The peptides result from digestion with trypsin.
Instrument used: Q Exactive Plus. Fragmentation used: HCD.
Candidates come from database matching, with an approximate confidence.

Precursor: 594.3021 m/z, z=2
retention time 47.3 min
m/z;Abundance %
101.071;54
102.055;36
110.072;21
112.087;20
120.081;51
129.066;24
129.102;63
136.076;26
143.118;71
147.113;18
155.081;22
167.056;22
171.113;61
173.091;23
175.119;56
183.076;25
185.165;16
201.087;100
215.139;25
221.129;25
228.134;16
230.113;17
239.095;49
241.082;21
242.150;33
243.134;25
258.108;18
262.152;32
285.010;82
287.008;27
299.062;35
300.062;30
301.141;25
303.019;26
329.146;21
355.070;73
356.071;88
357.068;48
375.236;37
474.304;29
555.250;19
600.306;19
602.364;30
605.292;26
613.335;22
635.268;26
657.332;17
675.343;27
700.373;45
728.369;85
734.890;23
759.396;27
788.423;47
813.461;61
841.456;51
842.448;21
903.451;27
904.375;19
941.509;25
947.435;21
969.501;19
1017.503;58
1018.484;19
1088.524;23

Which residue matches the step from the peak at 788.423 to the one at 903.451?
Subtraction gives 115.028, which matches the residue mass of asparagine (N) with deamidation (115.027).

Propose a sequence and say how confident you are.
VAGGN(+0.98)GEQVLSR [99%]

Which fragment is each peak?
143.118	a(2)
171.113	b(2)
1017.503	y(10)
175.119	y(1)
101.071	immonium Q
788.423	y(7)
375.236	y(3)
102.055	immonium E
262.152	y(2)
602.364	y(5)
474.304	y(4)
903.451	y(8)
1088.524	y(11)
112.087	immonium R-NH3
228.134	b(3)

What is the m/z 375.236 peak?
The peak at m/z 375.236 is assigned to y(3), which represents the last 3 residues (LSR), charge 1+.

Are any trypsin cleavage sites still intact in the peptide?
Missed sites: 0.

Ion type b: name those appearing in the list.
b2 and b3.